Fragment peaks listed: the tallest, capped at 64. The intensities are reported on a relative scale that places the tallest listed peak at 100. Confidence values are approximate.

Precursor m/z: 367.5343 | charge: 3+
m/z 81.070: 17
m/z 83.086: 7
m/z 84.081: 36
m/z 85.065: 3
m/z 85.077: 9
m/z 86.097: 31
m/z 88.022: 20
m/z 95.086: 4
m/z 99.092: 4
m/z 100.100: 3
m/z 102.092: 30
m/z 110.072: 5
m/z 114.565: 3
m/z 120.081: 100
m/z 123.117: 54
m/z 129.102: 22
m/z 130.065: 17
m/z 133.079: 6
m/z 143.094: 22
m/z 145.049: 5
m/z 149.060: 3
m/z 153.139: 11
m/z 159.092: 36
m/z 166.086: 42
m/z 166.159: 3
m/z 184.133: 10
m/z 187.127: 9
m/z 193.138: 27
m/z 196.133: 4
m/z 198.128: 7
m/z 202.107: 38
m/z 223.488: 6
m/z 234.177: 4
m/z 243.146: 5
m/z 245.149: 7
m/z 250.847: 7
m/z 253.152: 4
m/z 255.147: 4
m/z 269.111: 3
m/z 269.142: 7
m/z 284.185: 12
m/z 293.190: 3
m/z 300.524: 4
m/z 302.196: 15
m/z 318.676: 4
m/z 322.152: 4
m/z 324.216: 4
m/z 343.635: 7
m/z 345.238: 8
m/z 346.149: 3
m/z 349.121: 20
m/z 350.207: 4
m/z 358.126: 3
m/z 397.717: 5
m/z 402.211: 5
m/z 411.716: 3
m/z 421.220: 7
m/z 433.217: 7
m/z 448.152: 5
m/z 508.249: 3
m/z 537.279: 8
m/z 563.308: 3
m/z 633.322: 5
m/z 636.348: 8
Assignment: KSPSHVWIF (fairly high)
PTMs: none | Monoisotopic mass: 1099.5815 Da | Bonds covered: 4 of 8 | Protein: Protein furry homolog (FRY, Q5TBA9) | Location: 836-844 | Residues whose order the peaks leave open: K1-H5
Annotation: y(1)+ (166.09), b(5)+ (537.28), b(5)++ (269.14), b(6)+ (636.35), b(6)++ (318.68), b(7)++ (411.72), internal-PSH (322.15), internal-PSHV (421.22), immonium K-NH3 (84.08), immonium L/I (86.10), immonium H (110.07), immonium F (120.08), immonium W (159.09)

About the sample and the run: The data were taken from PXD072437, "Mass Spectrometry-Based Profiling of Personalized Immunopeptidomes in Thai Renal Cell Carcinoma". This one is from Homo sapiens. The peptides went into the measurement without being digested by a protease. The data come from Q Exactive HF.